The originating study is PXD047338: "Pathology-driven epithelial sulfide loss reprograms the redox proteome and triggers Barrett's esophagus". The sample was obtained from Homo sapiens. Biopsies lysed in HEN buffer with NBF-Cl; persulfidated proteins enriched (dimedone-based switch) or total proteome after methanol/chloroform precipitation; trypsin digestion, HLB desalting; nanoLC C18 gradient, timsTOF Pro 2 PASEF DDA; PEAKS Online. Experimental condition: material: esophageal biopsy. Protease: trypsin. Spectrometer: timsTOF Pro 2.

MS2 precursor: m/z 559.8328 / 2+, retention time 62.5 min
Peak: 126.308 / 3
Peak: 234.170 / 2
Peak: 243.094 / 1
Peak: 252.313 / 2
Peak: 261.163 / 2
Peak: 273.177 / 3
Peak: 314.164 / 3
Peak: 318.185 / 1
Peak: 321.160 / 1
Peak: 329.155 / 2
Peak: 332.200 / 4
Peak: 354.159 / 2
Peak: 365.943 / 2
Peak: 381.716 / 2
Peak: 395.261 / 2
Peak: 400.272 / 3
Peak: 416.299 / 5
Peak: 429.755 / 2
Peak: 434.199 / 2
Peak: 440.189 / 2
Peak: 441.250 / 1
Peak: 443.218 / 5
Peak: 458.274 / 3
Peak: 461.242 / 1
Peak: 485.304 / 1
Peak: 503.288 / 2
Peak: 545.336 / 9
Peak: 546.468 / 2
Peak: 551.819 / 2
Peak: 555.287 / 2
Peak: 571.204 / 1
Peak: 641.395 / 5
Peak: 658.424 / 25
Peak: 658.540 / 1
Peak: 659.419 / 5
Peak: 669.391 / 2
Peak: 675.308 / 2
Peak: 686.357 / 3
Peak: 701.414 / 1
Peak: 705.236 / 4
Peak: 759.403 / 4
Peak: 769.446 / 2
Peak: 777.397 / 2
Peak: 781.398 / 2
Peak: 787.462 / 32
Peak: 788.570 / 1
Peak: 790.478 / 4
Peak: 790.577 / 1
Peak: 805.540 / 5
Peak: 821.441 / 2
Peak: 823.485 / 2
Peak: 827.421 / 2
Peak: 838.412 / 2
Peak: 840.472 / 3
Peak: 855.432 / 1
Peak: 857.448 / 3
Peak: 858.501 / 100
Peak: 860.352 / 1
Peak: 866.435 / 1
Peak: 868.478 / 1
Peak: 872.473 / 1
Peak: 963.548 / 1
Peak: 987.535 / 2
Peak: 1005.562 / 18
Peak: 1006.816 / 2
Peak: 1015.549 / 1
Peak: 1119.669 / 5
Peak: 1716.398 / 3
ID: LFAELEIKR (very high)
PTMs: none; Elemental formula: C52H87N13O14; Monoisotopic mass: 1117.6495 Da; Cleavages seen: 6 of 8; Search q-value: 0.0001; Protein: DnaJ homolog subfamily C member 8 (DNAJC8, O75937)
Peaks accounted for: 261.16 [b2], 273.18 [y4²⁺], 332.20 [b3], 416.30 [y3], 429.76 [y7²⁺], 461.24 [b4], 503.29 [y8²⁺], 545.34 [y4], 641.40 [y5-NH3], 658.42 [y5], 769.45 [y6-H2O], 787.46 [y6], 858.50 [y7], 1005.56 [y8]